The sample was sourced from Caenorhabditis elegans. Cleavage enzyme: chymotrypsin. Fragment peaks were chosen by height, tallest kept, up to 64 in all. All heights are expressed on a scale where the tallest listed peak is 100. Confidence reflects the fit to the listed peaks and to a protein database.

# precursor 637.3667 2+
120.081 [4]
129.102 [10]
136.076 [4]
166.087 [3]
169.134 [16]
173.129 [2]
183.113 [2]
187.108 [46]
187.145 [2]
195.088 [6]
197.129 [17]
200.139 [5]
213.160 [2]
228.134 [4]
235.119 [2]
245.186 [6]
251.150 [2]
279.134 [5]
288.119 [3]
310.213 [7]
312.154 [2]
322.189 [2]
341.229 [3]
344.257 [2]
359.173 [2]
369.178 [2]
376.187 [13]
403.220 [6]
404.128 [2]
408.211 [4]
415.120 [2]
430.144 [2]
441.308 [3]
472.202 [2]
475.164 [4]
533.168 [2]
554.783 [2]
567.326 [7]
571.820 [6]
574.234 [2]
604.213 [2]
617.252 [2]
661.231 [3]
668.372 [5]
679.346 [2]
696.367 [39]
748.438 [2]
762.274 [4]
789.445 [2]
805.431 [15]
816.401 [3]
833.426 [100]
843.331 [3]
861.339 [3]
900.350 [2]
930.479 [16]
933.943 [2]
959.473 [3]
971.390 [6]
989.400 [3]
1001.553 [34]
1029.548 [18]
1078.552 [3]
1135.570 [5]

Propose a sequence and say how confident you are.
RIAPEEHPVLL
Probability: 99%

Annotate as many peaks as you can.
internal PV-CO = 169.13, internal PV = 197.13, internal VL = 213.16, internal HP = 235.12, y2 = 245.19, internal PVL = 310.21, b3 = 341.23, y3 = 344.26, b7-H2O(2+) = 408.21, y4 = 441.31, b5 = 567.33, b10(2+) = 571.82, a6 = 668.37, b6-NH3 = 679.35, b6 = 696.37, a7 = 805.43, b7-NH3 = 816.40, b7 = 833.43, b8 = 930.48, a9 = 1001.55, b9 = 1029.55

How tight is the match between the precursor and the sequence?
Error -0.1 ppm vs. calculated m/z 637.3668.